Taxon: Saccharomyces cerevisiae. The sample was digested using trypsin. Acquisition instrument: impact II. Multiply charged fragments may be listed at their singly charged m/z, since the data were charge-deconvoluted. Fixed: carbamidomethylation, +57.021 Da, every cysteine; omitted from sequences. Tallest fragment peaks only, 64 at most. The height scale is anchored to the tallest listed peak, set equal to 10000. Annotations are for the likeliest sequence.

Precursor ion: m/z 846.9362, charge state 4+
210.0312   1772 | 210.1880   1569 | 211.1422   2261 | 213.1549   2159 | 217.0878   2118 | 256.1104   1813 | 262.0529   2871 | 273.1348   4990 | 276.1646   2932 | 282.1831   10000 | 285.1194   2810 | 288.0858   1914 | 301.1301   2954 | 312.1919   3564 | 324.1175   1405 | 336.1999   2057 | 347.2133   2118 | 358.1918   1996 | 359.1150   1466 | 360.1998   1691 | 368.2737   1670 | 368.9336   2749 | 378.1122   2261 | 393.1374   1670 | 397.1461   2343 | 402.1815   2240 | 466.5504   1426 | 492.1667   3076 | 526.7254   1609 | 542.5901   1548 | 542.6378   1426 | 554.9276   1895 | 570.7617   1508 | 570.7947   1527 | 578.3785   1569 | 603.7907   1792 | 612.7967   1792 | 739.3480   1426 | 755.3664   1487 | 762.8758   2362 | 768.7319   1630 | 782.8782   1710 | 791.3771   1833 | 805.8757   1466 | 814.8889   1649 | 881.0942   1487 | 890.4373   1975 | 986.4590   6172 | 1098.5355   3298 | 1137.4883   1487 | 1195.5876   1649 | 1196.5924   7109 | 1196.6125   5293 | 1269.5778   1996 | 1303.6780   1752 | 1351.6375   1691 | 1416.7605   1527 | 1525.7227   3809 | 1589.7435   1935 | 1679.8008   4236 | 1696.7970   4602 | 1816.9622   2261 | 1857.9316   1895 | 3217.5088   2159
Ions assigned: a2 at 273.1348, b2 at 301.1301, b3 at 402.1815, b13^2+ at 762.8758, y9 at 1098.5355, b10-18 at 1137.4883, y10 at 1195.5876, b15-17 at 1679.8008, b15 at 1696.7970
Possible identities:
* NWTNTTHTAQLQQTAVPLALPIFNFDDISK | toss-up, 60%
Observed mass: 3383.716 Da